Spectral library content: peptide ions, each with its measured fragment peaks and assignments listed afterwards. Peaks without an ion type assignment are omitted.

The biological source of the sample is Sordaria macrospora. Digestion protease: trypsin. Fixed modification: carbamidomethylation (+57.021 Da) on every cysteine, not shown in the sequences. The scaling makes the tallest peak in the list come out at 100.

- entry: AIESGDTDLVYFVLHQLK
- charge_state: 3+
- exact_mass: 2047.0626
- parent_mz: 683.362
  147.110[3.7] y1
  157.134[100.0] a2
  185.129[29.1] b2
  189.088[2.7] int ES-CO
  199.071[4.1] int ES-H2O
  217.081[4.4] int ES
  260.197[2.3] y2
  266.125[4.4] int HQ
  274.102[1.9] int ESG
  330.166[4.9] int IES
  361.138[1.9] int SGDT
  370.244[2.0] y3-H2O
  371.229[3.0] y3-NH3
  379.208[4.7] int LHQ
  388.256[7.7] y3
  389.132[2.4] int ESGD
  429.236[2.1] int TDLV
  524.300[1.9] y8^2
  525.314[23.3] y4
  638.399[18.1] y5
  737.468[14.3] y6
  824.431[5.4] y14^2
  867.959[8.3] y15^2
  884.535[31.5] y7
  923.468[1.9] y16-H2O^2
  932.478[8.2] y16^2
  1047.597[88.3] y8
  1146.668[36.7] y9
  1259.748[13.3] y10
  1374.774[12.5] y11
$$$$
Assignment confidence: high

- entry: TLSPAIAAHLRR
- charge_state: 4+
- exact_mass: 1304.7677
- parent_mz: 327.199
  110.071[32.9] Imm-H
  112.087[12.0] Imm-R-NH3
  141.102[13.6] int PA-CO
  157.097[18.2] int SP-CO
  157.133[33.4] int AI-CO
  169.097[15.5] int PA
  175.119[67.0] y1
  185.092[27.5] int SP
  185.129[7.0] int AI
  187.144[68.7] a2
  209.103[4.5] int AH
  215.139[29.1] b2
  256.129[37.4] int SPA
  280.140[15.7] int AAH
  282.672[6.8] y4-NH3^2
  284.157[11.8] b3-H2O
  291.185[8.6] y4^2
  302.169[24.5] b3
  353.216[4.4] int PAIA
  353.708[3.8] y6-NH3^2
  362.222[100.0] y6^2
  369.211[10.4] int LSPA
  381.213[14.9] b4-H2O
  399.220[5.6] b4
  410.247[4.5] y7-NH3^2
  418.763[46.1] y7^2
  427.277[17.4] y3-NH3
  444.308[7.7] y3
  452.249[15.9] b5-H2O
  454.283[22.2] y8^2
  470.258[19.6] b5
  564.339[9.8] y4-NH3
  635.371[7.6] y5-NH3
  706.410[6.2] y6-NH3
$$$$
Assignment confidence: high

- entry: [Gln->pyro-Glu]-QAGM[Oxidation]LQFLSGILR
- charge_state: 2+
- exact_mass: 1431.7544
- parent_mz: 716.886
  120.080[4.4] Imm-F
  175.119[19.0] y1
  183.078[1.2] b2
  205.064[5.8] int GM[Oxidation]
  212.104[1.2] a3
  242.149[1.8] int LQ
  258.143[1.4] int LSG
  271.176[2.4] y2-NH3
  288.203[12.5] y2
  323.133[1.3] b4-CH4SO
  387.133[100.0] b4
  401.286[1.1] y3
  436.220[1.5] b5-CH4SO
  458.309[14.6] y4
  472.222[13.8] a5
  500.217[17.9] b5
  545.340[48.6] y5
  564.277[12.0] b6-CH4SO
  628.272[14.4] b6
  658.426[38.6] y6
  684.889[3.1] precursor-CH4SO^2
  775.343[18.8] b7
  805.494[91.3] y7
  915.536[4.5] y8-H2O
  916.527[13.2] y8-NH3
  933.553[56.2] y8
  1046.634[38.9] y9
$$$$
Assignment confidence: high

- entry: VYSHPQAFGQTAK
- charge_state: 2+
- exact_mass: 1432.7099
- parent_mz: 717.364
  129.102[17.2] y1-H2O
  130.086[2.8] y1-NH3
  136.076[4.6] Imm-Y
  147.113[11.0] y1
  197.103[6.9] int SH-CO
  218.150[4.1] y2
  225.098[11.1] int SH
  235.143[12.1] a2
  263.139[4.2] b2
  319.198[4.6] y3
  459.233[13.8] a4
  469.218[5.2] b4-H2O
  487.229[8.6] b4
  504.278[6.4] y5
  542.777[4.7] y10^2
  651.343[7.1] y6
  722.381[6.8] y7
  929.478[9.4] y9-H2O
  930.445[7.5] b8
  947.497[100.0] y9
$$$$
Assignment confidence: high

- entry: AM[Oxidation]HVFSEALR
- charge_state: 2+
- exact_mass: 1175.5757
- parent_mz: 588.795
  86.097[2.1] Imm-L/I
  110.071[23.8] Imm-H
  155.081[3.1] b2-CH4SO
  158.092[2.0] y1-NH3
  175.119[9.2] y1
  209.139[16.2] int HV-CO
  219.079[3.6] b2
  237.134[15.7] int HV
  271.176[1.0] y2-NH3
  292.140[19.4] b3-CH4SO
  338.126[4.1] b3-H2O
  356.138[16.4] b3
  359.239[7.5] y3
  384.168[1.1] int M[Oxidation]HV
  391.208[5.4] b4-CH4SO
  427.211[8.5] a4
  455.206[6.6] b4
  479.757[31.9] y8^2
  488.280[3.1] y4
  553.277[2.0] y9^2
  556.795[11.9] precursor-CH4SO^2
  575.315[17.4] y5
  602.273[1.1] b5
  704.372[1.4] y6-H2O
  722.382[100.0] y6
  821.449[53.7] y7
  958.508[28.7] y8
$$$$
Assignment confidence: high